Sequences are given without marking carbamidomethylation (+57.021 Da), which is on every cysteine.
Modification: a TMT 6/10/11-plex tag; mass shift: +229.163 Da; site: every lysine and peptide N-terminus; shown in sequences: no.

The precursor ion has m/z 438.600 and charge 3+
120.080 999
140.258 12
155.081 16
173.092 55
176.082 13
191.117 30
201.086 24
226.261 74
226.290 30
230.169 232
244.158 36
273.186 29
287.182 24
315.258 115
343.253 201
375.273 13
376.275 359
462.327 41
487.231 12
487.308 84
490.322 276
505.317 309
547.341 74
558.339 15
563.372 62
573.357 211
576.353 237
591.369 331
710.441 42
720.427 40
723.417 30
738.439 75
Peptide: IFTFAEK
ID confidence: very high
Could also be: none found
Modifications: only the fixed ones | Molecular formula: C58[13C]8H102N10[15N]2O15 | Monoisotopic mass: 1312.7797 Da | Bonds covered: 6 of 6 | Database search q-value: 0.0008 | Protein match: Tyrosine--tRNA ligase, cytoplasmic (YARS1, P54577) | Taxon: Homo sapiens | Measured neutral mass: 1312.778 Da | Residues the ladder does not order: none
Assigned peaks: 376.275 is y1 | 505.317 is y2 | 576.353 is y3 | 723.417 is y4 | 343.253 is b1 | 490.322 is b2 | 591.369 is b3 | 738.439 is b4 | 487.308 is y2-18 | 244.158 is y2-18^2 | 558.339 is y3-18 | 573.357 is b3-18 | 720.427 is b4-18 | 315.258 is a1 | 462.327 is a2 | 563.372 is a3 | 710.441 is a4 | 173.092 is internal AE-28 | 201.086 is internal AE | 120.080 is immonium F | 230.169 is cleaved tag

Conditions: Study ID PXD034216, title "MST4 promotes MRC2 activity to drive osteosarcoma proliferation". Sample organism: Homo sapiens. Sample details: strain: SaOS-2; material: osteosarcoma cells; tmt mix: MST4 overexpression and empty vector control, three replicates each. Proteins were proteolysed with trypsin. Instrument: Orbitrap Fusion, HCD.